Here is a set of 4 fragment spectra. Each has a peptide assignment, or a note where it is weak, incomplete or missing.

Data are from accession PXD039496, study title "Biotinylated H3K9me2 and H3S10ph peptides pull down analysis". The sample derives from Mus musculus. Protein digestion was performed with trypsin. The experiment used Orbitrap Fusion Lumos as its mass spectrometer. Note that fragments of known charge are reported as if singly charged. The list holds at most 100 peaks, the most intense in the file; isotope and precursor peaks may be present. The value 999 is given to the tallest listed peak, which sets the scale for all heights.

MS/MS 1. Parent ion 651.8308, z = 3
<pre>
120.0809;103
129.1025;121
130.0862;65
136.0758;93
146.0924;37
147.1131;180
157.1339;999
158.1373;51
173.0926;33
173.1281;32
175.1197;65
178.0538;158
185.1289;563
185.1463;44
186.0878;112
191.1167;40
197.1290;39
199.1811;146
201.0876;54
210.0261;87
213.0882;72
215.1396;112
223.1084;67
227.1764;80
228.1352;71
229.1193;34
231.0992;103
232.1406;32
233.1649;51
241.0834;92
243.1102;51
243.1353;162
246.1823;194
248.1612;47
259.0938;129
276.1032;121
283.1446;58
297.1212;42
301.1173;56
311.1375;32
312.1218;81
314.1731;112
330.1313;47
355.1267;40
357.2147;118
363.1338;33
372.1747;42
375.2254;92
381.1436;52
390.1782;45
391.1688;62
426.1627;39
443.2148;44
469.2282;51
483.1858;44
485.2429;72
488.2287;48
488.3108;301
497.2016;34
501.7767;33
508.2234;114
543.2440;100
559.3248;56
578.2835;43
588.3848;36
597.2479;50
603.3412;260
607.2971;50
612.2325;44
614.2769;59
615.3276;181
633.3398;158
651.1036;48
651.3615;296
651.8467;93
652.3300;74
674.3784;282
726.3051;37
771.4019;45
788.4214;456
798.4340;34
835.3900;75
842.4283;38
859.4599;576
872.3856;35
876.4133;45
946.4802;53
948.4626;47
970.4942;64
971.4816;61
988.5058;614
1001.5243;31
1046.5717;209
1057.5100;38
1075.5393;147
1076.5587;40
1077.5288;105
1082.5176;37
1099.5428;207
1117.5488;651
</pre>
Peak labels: no assignments
Proposed sequence: no reliable match

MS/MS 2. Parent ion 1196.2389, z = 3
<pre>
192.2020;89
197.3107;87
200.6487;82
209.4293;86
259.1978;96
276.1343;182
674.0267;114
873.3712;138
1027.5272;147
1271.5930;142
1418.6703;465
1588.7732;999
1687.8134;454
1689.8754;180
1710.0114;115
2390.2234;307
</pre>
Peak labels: 1027.53 [y9] | 1271.59 [y11] | 1418.67 [y12] | 1588.77 [y14] | 1687.81 [y15] | 276.13 [b2]
Proposed sequence: FQSSAVMALQEAC[Carbamidomethyl]EAYLVGLFEDTNLC[Carbamidomethyl]AIHAK, 0.60

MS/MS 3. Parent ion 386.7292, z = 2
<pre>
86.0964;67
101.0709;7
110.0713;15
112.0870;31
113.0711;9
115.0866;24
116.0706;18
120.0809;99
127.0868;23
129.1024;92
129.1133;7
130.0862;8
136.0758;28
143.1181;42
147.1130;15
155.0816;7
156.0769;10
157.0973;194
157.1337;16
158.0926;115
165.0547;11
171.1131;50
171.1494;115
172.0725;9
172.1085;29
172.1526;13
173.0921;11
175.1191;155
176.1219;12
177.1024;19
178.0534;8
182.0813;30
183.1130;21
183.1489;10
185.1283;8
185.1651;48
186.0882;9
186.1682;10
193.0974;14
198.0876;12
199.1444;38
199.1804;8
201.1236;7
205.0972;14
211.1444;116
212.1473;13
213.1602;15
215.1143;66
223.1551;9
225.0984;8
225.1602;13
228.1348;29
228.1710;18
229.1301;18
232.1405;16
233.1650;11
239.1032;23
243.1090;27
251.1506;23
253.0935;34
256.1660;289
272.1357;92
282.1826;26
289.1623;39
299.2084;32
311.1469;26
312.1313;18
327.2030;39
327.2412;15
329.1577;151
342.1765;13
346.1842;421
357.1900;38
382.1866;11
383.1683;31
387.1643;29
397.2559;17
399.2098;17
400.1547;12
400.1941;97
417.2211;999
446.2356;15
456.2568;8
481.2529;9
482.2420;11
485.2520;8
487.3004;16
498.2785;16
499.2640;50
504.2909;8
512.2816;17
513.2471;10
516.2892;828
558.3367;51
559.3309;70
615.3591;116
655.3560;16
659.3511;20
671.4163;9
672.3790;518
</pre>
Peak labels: no assignments
Proposed sequence: unidentified

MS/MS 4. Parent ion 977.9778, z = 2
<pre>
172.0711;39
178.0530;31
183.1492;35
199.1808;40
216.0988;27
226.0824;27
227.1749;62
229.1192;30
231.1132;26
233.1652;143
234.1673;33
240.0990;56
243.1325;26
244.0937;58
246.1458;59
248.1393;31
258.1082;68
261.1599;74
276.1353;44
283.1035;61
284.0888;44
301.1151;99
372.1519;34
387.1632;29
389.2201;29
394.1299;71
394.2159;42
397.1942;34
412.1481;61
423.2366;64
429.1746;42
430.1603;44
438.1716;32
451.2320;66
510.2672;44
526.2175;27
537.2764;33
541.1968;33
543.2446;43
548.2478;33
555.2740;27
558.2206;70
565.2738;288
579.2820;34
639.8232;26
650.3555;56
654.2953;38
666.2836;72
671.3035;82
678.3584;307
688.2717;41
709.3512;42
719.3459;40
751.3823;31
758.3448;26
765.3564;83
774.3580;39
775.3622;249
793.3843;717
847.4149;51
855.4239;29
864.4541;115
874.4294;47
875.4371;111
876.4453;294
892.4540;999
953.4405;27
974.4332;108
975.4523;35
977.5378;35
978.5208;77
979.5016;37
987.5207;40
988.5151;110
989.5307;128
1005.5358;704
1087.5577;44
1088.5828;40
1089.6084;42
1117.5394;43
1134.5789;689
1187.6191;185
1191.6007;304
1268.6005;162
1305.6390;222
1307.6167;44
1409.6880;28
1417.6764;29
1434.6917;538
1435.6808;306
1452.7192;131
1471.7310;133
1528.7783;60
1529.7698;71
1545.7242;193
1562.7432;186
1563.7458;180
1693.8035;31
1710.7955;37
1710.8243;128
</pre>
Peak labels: no assignments
Proposed sequence: not identified